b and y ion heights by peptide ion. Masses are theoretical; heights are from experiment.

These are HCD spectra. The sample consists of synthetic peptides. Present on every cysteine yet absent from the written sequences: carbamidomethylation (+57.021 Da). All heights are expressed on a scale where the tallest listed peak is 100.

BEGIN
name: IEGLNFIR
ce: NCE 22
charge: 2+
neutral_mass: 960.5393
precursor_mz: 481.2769
m/z,Int. %,ion
175.119,4,y1
243.134,49,b2
288.203,3,y2
300.155,7,b3
360.214,1,y6 2+
413.239,3,b4
424.735,3,y7 2+
435.271,4,y3
527.282,1,b5
549.314,15,y4
662.398,3,y5
674.351,1,b6
719.420,100,y6
787.435,1,b7
848.462,29,y7
END

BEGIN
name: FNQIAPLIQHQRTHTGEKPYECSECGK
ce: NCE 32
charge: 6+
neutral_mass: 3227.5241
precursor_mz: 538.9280
m/z,Int. %,ion
147.113,23,y1
204.134,17,y2
262.119,33,b2
364.165,26,y3
370.639,4,y6 2+
390.177,100,b3
493.208,6,y4
503.261,56,b4
565.218,15,y9 2+
574.298,7,b5
580.240,11,y5
629.266,6,y10 2+
646.953,4,y16 3+
689.639,11,y17 3+
735.325,19,y18 3+
740.270,14,y6
778.011,11,y19 3+
815.706,19,y20 3+
853.401,10,y21 3+
869.313,11,y7
1032.376,5,y8
1129.429,15,y9
END

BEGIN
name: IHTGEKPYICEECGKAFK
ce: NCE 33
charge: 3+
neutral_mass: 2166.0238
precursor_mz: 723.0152
m/z,Int. %,ion
147.113,21,y1
251.150,100,b2
294.181,16,y2
352.198,10,b3
365.218,12,y3
463.740,6,b8 2+
493.313,3,y4
538.262,6,b5
550.335,8,y5
564.744,7,y9 2+
621.286,4,y10 2+
666.357,3,b6
710.365,15,y6
751.344,9,y12 2+
815.392,10,y13 2+
839.408,13,y7
908.424,11,y15 2+
926.473,8,b8
937.432,4,b16 2+
958.948,20,y16 2+
968.451,15,y8
1128.481,34,y9
1241.565,14,y10
1404.629,6,y11
1501.681,29,y12
END

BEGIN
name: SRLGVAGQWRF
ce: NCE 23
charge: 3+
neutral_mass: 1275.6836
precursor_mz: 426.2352
m/z,Int. %,ion
166.086,10,y1
244.140,3,b2
254.637,3,y3 2+
257.161,3,b5 2+
292.679,14,b6 2+
318.666,12,y4 2+
321.190,11,b7 2+
322.187,11,y2
347.177,11,y5 2+
382.696,15,y6 2+
385.219,4,b8 2+
414.246,23,b4
508.267,100,y3
513.314,88,b5
556.310,9,b10 2+
584.352,57,b6
636.325,32,y4
641.373,23,b7
693.347,70,y5
764.384,21,y6
769.432,8,b8
END

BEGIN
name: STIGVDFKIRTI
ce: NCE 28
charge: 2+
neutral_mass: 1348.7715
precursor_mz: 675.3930
m/z,Int. %,ion
189.087,25,b2
233.150,3,y2
302.171,4,b3
359.193,34,b4
389.251,28,y3
389.253,28,y6 2+
446.766,9,y7 2+
458.261,9,b5
496.300,13,y8 2+
502.335,21,y4
524.811,70,y9 2+
559.322,17,b10 2+
573.288,8,b6
581.353,100,y10 2+
609.846,11,b11 2+
630.430,21,y5
631.877,18,y11 2+
720.356,2,b7
777.498,42,y6
848.451,2,b8
892.525,85,y7
961.535,8,b9
991.594,19,y8
1048.615,88,y9
1117.636,1,b10
1161.699,21,y10
END

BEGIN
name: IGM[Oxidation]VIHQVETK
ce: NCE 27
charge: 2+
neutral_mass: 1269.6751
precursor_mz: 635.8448
m/z,Int. %,ion
147.113,21,y1
171.113,8,b2
248.160,77,y2
318.148,37,b3
371.198,4,y6 2+
377.203,14,y3
398.213,2,b7 2+
417.217,36,b4
427.740,4,y7 2+
476.271,16,y4
477.274,7,y8 2+
512.268,5,b9 2+
530.301,14,b5
550.792,48,y9 2+
562.792,2,b10 2+
579.303,100,y10 2+
667.360,18,b6
741.389,97,y6
795.418,11,b7
854.473,63,y7
894.487,19,b8
953.541,33,y8
1023.529,51,b9
1100.577,2,y9
1124.577,13,b10
1157.598,8,y10
END

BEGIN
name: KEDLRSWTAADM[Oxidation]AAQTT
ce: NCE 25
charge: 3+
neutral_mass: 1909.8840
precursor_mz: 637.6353
m/z,Int. %,ion
120.066,36,y1
221.113,63,y2
349.172,12,y3
373.172,6,b3
458.238,2,b7 2+
491.246,2,y5
508.762,4,b8 2+
544.280,9,b9 2+
579.799,8,b10 2+
637.312,84,b11 2+
642.357,2,b5
710.830,48,b12 2+
746.348,90,b13 2+
781.867,100,b14 2+
845.896,97,b15 2+
896.420,14,b16 2+
1087.553,3,b9
1158.590,3,b10
1273.617,2,b11
1562.727,2,b14
END

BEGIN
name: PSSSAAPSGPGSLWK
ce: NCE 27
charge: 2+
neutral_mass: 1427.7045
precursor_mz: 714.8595
m/z,Int. %,ion
147.113,35,y1
185.092,24,b2
272.124,13,b3
333.192,14,y2
359.156,4,b4
430.193,13,b5
501.230,41,b6
685.315,7,b8
744.404,16,y7
831.436,12,y8
928.489,100,y9
999.526,28,y10
1070.563,13,y11
1157.595,11,y12
1244.627,16,y13
1331.659,9,y14
END

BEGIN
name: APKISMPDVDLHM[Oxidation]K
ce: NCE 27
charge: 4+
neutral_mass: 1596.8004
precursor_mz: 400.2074
m/z,Int. %,ion
147.113,6,y1
169.097,4,b2
216.107,1,y3 2+
249.158,3,b5 2+
272.649,16,y4 2+
294.148,13,y2
297.192,4,b3
314.678,1,b6 2+
324.160,44,y8 3+
379.697,9,y6 2+
410.276,2,b4
431.207,13,y3
437.210,11,y7 2+
485.737,100,y8 2+
497.308,41,b5
509.595,6,y13 3+
544.291,13,y4
628.349,13,b6
659.318,18,y5
758.387,16,y6
873.413,18,y7
970.466,6,y8
END

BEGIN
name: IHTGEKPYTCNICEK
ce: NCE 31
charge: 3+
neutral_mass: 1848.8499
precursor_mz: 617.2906
m/z,Int. %,ion
147.113,19,y1
251.150,92,b2
276.155,9,y2
352.198,10,b3
436.186,15,y3
538.262,6,b5
549.270,10,y4
592.757,14,y9 2+
594.279,6,b10 2+
651.301,4,b11 2+
656.805,11,y10 2+
663.313,8,y5
721.326,4,y11 2+
749.837,17,y12 2+
800.361,100,y13 2+
823.344,14,y6
868.890,9,y14 2+
924.391,19,y7
1087.455,6,y8
1184.507,44,y9
END